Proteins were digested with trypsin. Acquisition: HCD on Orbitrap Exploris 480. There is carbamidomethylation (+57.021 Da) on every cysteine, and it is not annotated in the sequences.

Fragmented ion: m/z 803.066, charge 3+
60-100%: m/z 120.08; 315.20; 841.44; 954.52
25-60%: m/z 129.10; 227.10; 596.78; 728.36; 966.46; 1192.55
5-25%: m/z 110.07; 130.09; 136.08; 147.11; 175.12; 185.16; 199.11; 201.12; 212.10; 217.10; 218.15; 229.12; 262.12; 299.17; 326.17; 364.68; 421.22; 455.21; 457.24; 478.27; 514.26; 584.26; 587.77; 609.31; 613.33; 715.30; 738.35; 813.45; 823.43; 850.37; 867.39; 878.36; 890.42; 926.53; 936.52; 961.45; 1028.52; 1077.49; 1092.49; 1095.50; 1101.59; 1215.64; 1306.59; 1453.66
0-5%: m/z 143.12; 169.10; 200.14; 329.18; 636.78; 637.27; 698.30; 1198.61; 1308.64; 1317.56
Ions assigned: 147.11 (y(1)), 218.15 (y(2)), 315.20 (y(3)), 478.27 (y(4)), 609.31 (y(5)), 738.35 (y(6)), 867.39 (y(7)), 966.46 (y(8)), 1095.50 (y(9)), 1192.55 (y(10)), 596.78 (y(10)^2+), 1306.59 (y(11)), 1453.66 (y(12)), 200.14 (b(2)), 329.18 (b(3)), 457.24 (b(5)), 514.26 (b(6)), 613.33 (b(7)), 728.36 (b(8)), 364.68 (b(8)^2+), 841.44 (b(9)), 421.22 (b(9)^2+), 954.52 (b(10)), 1101.59 (b(11)), 1215.64 (b(12)), 129.10 (y(1)-H2O), 130.09 (y(1)-NH3), 201.12 (y(2)-NH3), 850.37 (y(7)-NH3), 1077.49 (y(9)-H2O), 587.77 (y(10)-H2O^2+), 823.43 (b(9)-H2O), 936.52 (b(10)-H2O), 1198.61 (b(12)-NH3), 813.45 (a(9)), 926.53 (a(10)), 169.10 (int. PA), 199.11 (int. PE-CO), 212.10 (int. NP), 227.10 (int. PE), 229.12 (int. DL), 262.12 (int. FN), 326.17 (int. PEV), 455.21 (int. PEVE), 584.26 (int. PEVEE), 715.30 (int. PEVEEM), 120.08 (Imm-F), 136.08 (Imm-Y)
Possible peptides:
1. KAEGAGVDLIFNPEVEEMYPAK (99%)
Modified residues: none
Elemental formula: C108H167N25O35S
Share of listed intensity explained: 91%
Stretches of unproven order: K1-A2, G4-A5